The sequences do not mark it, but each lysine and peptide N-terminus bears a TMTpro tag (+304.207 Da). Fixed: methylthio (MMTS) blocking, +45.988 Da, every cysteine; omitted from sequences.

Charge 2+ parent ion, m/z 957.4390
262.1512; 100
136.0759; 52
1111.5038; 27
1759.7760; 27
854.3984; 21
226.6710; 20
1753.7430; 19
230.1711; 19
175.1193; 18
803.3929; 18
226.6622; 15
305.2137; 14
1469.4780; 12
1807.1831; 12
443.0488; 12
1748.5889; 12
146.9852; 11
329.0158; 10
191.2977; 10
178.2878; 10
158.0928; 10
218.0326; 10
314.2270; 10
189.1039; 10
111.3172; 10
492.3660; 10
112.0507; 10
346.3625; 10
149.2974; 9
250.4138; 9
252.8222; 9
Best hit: GYYDQEIYGGSDSR
Estimated confidence: fairly confident, 85%
Not ruled out: none in contention
PTMs: only the fixed ones; Calculated monoisotopic mass: 1912.8764 Da; Precursor mass error: -6.8 ppm; Matched intensity: 48%; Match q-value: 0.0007; Species: Homo sapiens; Stretches of unproven order: G1-D4, Q5-E6, I7-D12
Assignments: 136.0759: imm. Y, 158.0928: y1-NH3, 175.1193: y1, 262.1512: y2, 305.2137: intact tag, 803.3929: b4, 854.3984: y8, 1111.5038: y10

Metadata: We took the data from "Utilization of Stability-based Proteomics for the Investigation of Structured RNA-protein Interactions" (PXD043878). This one is from Homo sapiens. Sample conditions: strain: LNCaP; material: nuclear lysate. The proteins had been digested by trypsin. Spectra from Orbitrap Exploris 480, fragmentation method HCD.